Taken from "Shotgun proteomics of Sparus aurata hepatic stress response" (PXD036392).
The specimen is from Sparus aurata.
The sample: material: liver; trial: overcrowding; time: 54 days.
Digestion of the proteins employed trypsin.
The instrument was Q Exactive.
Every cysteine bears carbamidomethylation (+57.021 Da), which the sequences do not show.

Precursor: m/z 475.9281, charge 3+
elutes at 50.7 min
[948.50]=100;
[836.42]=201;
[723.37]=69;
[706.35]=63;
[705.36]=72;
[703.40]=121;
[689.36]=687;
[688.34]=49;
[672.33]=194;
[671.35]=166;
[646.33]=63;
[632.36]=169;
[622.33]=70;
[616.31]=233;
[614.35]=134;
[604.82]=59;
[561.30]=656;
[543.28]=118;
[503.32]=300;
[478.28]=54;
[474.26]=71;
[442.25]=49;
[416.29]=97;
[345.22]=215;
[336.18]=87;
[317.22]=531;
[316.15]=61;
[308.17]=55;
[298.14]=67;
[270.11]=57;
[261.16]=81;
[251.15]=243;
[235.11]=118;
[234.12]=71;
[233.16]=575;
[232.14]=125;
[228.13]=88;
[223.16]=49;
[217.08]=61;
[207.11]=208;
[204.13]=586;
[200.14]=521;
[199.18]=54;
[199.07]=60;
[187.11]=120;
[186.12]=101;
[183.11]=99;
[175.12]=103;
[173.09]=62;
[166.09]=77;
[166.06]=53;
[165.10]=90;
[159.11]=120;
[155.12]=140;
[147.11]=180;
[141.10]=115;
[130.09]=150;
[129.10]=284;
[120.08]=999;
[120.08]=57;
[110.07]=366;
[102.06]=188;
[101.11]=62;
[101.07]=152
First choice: NILHGSTAESVLGK
Confidence in the match: 99%
Modifications: none
Molecular formula: C61H104N18O21
Calculated mass: 1424.7623 Da
Error: +0.1 ppm
Bonds covered: 11 of 13
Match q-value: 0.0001
From protein: Microsomal triglyceride transfer protein (MTTP, A0A671WSL7)
Protein's organism: Sparus aurata
Measured neutral mass: 1424.762 Da
Ions assigned:
m/z 101.11: Imm-K
m/z 102.06: Imm-E
m/z 110.07: Imm-H
m/z 129.10: y1-H2O+
m/z 130.09: y1-NH3+
m/z 147.11: y1+
m/z 159.11: y3++
m/z 186.12: y2-H2O+
m/z 187.11: y2-NH3+
m/z 200.14: a2+
m/z 204.13: y2+
m/z 228.13: b2+
m/z 298.14: internal ESV-H2O
m/z 308.17: y6-NH3++
m/z 316.15: internal ESV
m/z 317.22: y3+
m/z 416.29: y4+
m/z 478.28: b4+
m/z 503.32: y5+
m/z 543.28: y11++
m/z 614.35: y6-H2O+
m/z 622.33: b6+
m/z 632.36: y6+
m/z 703.40: y7+
m/z 705.36: b7-H2O+
m/z 706.35: b7-NH3+
m/z 723.37: b7+
m/z 948.50: y10+